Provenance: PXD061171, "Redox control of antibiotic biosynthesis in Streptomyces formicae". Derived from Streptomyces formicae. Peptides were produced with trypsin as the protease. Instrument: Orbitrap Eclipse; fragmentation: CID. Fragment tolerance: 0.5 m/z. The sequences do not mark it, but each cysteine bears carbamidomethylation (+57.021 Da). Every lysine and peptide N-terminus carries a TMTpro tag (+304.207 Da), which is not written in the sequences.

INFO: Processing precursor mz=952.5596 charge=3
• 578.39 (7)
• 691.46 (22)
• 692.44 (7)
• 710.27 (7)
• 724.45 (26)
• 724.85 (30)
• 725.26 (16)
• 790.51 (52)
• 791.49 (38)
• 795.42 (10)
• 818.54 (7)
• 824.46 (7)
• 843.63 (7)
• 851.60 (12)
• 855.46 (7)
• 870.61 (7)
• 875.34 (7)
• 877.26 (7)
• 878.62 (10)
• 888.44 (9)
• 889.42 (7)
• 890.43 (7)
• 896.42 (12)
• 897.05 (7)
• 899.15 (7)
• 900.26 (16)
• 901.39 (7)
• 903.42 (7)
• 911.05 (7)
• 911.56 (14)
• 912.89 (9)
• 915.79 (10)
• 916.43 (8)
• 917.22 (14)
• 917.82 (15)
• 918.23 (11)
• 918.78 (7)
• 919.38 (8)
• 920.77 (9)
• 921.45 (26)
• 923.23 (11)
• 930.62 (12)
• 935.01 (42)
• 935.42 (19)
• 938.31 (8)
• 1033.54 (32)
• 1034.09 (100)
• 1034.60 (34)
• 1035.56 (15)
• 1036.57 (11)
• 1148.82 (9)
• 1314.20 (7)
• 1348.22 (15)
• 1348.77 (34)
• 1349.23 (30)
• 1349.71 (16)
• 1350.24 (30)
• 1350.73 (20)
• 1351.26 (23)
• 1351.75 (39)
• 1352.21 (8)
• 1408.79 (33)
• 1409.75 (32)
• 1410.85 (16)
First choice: SVSLVPQKPYLFAGTVASNLR
Match probability: 90%
Mods: only the fixed ones; Theoretical neutral mass: 2854.6566 Da; Backbone bonds with an ion: 7 of 20; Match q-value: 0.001; Protein match: Lipid A export ATP-binding/permease protein MsbA (KY5_2522, A0A291Q6X6); Residues: 410-430; Organism: Streptomyces formicae; Stretches of unproven order: S1-S3, P6-Q7, P9-L11, A13-R21
Labelled peaks:
790.51,b5
1408.79,y13
1409.75,y13 M+1
1033.54,y16^2
724.85,b8^2
921.45,y14^2
691.46,b4
888.44,y9
1148.82,b16^2 or y11
911.05,b11^2
692.44,b4 M+1
889.42,y9 M+1
578.39,b3